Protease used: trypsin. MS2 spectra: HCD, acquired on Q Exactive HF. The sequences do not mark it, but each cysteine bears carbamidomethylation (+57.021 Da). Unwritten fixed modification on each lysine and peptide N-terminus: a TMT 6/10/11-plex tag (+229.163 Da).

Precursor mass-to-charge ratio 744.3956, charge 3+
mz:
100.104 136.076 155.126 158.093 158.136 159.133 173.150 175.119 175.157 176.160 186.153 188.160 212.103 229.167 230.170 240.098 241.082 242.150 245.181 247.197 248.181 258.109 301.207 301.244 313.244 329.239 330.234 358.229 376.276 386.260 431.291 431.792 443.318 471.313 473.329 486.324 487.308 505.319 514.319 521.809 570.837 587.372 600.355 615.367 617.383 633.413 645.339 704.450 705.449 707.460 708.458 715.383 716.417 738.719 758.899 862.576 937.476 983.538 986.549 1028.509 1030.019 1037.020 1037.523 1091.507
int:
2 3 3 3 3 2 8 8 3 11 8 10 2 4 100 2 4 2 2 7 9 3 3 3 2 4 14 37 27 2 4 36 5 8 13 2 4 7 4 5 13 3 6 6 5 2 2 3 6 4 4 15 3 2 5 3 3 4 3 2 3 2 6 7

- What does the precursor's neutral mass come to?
  A neutral mass of 2230.165 Da follows from (m/z − 1.00728) × 3.

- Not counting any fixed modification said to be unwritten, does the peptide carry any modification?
  None to report.

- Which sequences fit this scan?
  {"QIEDSSSDYDKEK": "near certain"}

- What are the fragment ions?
  230.170 (cleaved tag), 358.229 (b1), 431.792 (y3^2+), 376.276 (y1), 715.383 (b4), 330.234 (a1), 570.837 (y5^2+), 471.313 (b2), 505.319 (y2), 1091.507 (b8), 600.355 (b3), 758.899 (y9^2+), 443.318 (a2), 487.308 (y2-H2O), 862.576 (y3), 937.476 (y12^2+), 136.076 (immonium Y), 738.719 (p-NH3^3+)

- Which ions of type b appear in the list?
  b1, b2, b3, b4 and b8.

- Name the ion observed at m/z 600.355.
  m/z 600.355 is identified as b3, representing the first 3 residues (QIE), charge 1+.